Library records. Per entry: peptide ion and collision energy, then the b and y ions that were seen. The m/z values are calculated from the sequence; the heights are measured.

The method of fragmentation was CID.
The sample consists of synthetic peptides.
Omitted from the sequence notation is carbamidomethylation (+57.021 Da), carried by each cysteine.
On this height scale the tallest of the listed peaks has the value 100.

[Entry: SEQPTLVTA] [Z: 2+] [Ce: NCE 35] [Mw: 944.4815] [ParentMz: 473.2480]
Peak m/z,RA,Annotation
656.325,100,b6
290.171,46,y3
755.393,41,b7
601.356,26,y6
191.103,23,y2
543.241,17,b5
345.140,12,b3
403.255,11,y4
442.193,11,b4
856.441,7,b8
729.414,4,y7
217.082,4,b2
504.303,2,y5
858.457,1,y8

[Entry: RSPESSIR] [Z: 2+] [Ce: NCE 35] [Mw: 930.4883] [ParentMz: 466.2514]
Peak m/z,RA,Annotation
757.384,100,b7
175.119,93,y1
775.394,89,y7
688.362,70,y6
644.300,57,b6
462.267,57,y4
388.201,54,y7++
557.268,37,b5
344.685,32,y6++
244.140,31,b2
375.235,25,y3
591.310,22,y5
379.196,14,b7++
470.236,11,b4
288.203,11,y2
341.193,10,b3
296.158,9,y5++
322.654,4,b6++
279.138,4,b5++

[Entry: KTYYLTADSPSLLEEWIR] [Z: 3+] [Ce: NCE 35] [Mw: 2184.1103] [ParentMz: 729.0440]
Peak m/z,RA,Annotation
1006.007,100,b17++
845.452,99,y6
603.325,72,y4
856.425,67,b15++
949.465,62,b16++
474.282,60,y3
791.904,54,b14++
571.814,51,y9++
670.840,41,b12++
1043.504,39,b9
615.330,39,y10++
669.361,31,b5
288.203,28,y2
614.298,22,b11++
522.256,22,b9++
956.472,21,b8
1142.620,18,y9
958.536,18,y7
1045.568,17,y8
770.408,17,b6
708.362,15,y12++
672.843,15,y11++
758.886,14,y13++
556.277,13,b4
423.229,11,y6++
841.445,10,b7
570.782,9,b10++
815.428,8,y14++
479.771,7,y7++
732.367,7,y5
1227.589,7,b11
1340.673,7,b12
1229.652,7,y10
1029.015,5,y17++
523.287,5,y8++
478.740,3,b8++
896.959,3,y15++
393.213,2,b3
1140.557,2,b10
366.687,2,y5++
385.708,2,b6++
1344.679,2,y11
978.491,1,y16++
1453.757,1,b13
421.226,1,b7++
230.150,1,b2
302.166,1,y4++
1415.717,1,y12
335.184,1,b5++
1582.800,1,b14
1897.922,1,b16

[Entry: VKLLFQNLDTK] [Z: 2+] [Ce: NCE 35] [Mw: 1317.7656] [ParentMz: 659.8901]
Peak m/z,RA,Annotation
1091.609,100,y9
1071.620,93,b9
865.441,76,y7
978.525,59,y8
248.160,35,y2
610.356,26,y10++
718.373,24,y6
590.314,17,y5
228.171,16,b2
341.255,13,b3
601.407,13,b5
454.339,12,b4
729.466,8,b6
956.593,8,b8
1172.667,8,b10
363.187,7,y3
843.509,5,b7
476.271,5,y4
365.237,2,b6++
546.308,2,y9++
359.690,1,y6++
433.224,1,y7++
536.313,1,b9++
489.766,1,y8++
1219.704,1,y10

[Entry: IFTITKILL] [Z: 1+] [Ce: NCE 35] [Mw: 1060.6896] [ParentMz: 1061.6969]
Peak m/z,RA,Annotation
817.518,100,b7
930.602,94,b8
704.434,16,b6
576.339,5,b5
587.413,4,y5
486.365,3,y4
475.292,3,b4
801.544,2,y7
362.207,2,b3
948.613,2,y8
700.497,1,y6
358.270,1,y3

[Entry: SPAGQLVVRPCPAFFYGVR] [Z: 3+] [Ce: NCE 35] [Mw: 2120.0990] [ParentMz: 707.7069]
Peak m/z,RA,Annotation
784.414,100,y13++
734.880,68,y12++
685.345,48,y11++
454.769,17,b9++
653.362,13,b7
554.293,12,b6
441.209,11,b5
956.499,10,y8
1213.582,10,y10
752.430,8,b8
583.311,8,b11++
641.341,7,y5
788.409,6,y6
256.129,6,b3
667.356,6,b13++
607.295,5,y10++
908.531,4,b9
313.151,4,b4
740.890,3,b14++
478.753,3,y8++
631.837,2,b12++
859.446,2,y7
494.272,2,y4
814.424,2,b15++
974.001,2,b18++
1116.530,2,y9
331.209,2,y3
1165.615,1,b11
503.296,1,b10++
1005.584,1,b10
321.174,1,y5++
430.227,1,y7++
1480.773,1,b14
1333.704,1,b13
274.187,1,y2
1468.752,1,y12
1369.683,1,y11
1262.667,1,b12

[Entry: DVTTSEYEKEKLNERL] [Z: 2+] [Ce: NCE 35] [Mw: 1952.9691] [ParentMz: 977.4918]
Peak m/z,RA,Annotation
919.978,100,y15++
870.444,70,y14++
772.468,63,y6
901.510,59,y7
1321.711,54,y10
1029.605,52,y8
1158.648,39,y9
819.920,34,y13++
644.373,33,y5
1182.516,33,b10
769.373,29,b13++
769.396,29,y12++
911.945,29,b15++
1537.738,25,b13
1537.786,25,y12
531.289,20,y4
1310.611,17,b11
1450.754,16,y11
661.359,15,y10++
1423.695,9,b12
1666.781,8,b14
725.880,7,y11++
796.336,7,b7
1638.833,7,y13
417.198,6,b4
417.246,6,y3
579.828,6,y9++
925.379,6,b8
288.203,3,y2
1739.881,3,y14
712.351,2,b12++
633.273,2,b6
504.230,2,b5
833.894,1,b14++
316.150,1,b3
515.306,1,y8++
1053.474,1,b9
527.240,1,b9++
591.762,1,b10++
655.809,1,b11++

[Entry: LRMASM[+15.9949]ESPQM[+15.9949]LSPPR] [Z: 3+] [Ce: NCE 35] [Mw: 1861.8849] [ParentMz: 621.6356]
Peak m/z,RA,Annotation
747.841,100,b13++
369.224,72,y3
471.247,66,y8++
704.325,55,b12++
456.257,50,y4
922.412,28,b8
647.783,22,b11++
569.341,21,y5
461.710,19,b8++
514.763,18,y9++
716.376,14,y6
941.487,13,y8
574.265,13,b10++
835.380,11,b7
844.435,9,y7
696.318,8,y12++
472.270,7,b4
706.337,6,b6
559.302,6,b5
418.194,5,b7++
579.285,4,y10++
272.172,3,y2
270.192,3,b2
510.236,2,b9++
1028.519,2,y9
796.367,2,b14++
1147.523,2,b10
797.357,2,y14++
358.692,2,y6++
422.721,2,y7++
731.837,1,y13++
875.408,1,y15++
401.233,1,b3
175.119,1,y1
280.155,1,b5++
201.120,1,b3++
285.174,1,y5++
1294.559,1,b11
1494.675,1,b13
1157.562,1,y10
185.116,1,y3++
1462.667,1,y13
1019.465,1,b9

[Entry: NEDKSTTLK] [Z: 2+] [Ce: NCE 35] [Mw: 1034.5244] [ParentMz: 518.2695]
Peak m/z,RA,Annotation
792.446,100,y7
549.324,51,y5
677.419,38,y6
396.727,29,y7++
244.093,25,b2
244.111,25,b4++
889.426,24,b8
461.248,23,y8++
462.292,19,y4
487.215,19,b4
359.120,17,b3
260.197,11,y2
776.342,11,b7
361.245,6,y3
388.675,5,b7++
339.213,5,y6++
675.294,4,b6
445.217,4,b8++
574.247,4,b5
921.489,3,y8
147.113,3,y1
275.166,2,y5++
338.151,1,b6++

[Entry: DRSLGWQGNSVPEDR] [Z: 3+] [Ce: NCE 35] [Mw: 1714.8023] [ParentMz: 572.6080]
Peak m/z,RA,Annotation
516.241,100,y4
600.791,32,b11++
258.624,15,y4++
615.310,13,y5
422.209,12,b7++
551.257,11,b10++
507.741,10,b9++
702.342,7,y6
873.406,7,y8
715.352,7,b6
843.411,7,b7
450.720,6,b8++
358.180,5,b6++
472.251,4,b4
501.236,3,y9++
529.273,3,b5
1200.576,3,b11
437.207,3,y8++
290.146,2,y2
900.432,2,b8
816.385,2,y7
408.696,2,y7++
419.188,2,y3
622.786,2,y11++
308.158,2,y5++
1014.475,2,b9
713.839,1,b13++
272.135,1,b2
771.353,1,b14++
722.844,1,y13++
1101.507,1,b10
175.119,1,y1
359.167,1,b3
594.276,1,y10++
1001.465,1,y9
649.318,1,b12++
679.328,1,y12++
180.087,1,b3++
210.098,1,y3++
265.140,1,b5++
236.629,1,b4++

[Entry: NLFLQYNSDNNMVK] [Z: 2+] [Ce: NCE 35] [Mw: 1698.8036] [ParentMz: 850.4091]
Peak m/z,RA,Annotation
1084.473,100,y9
736.846,80,y12++
921.409,75,y8
1212.531,72,y10
375.203,69,b3
1325.615,60,y11
807.367,52,y7
779.409,38,b6
720.334,28,y6
488.287,24,b4
616.345,24,b5
1553.705,21,b13
893.452,17,b7
1472.684,17,y12
605.308,14,y5
491.265,12,y4
1454.637,11,b12
606.769,11,y10++
980.484,11,b8
1095.510,10,b9
1323.596,10,b11
377.222,10,y3
793.388,10,y13++
1209.553,9,b10
663.311,8,y11++
461.208,3,y8++
246.181,2,y2
404.187,1,y7++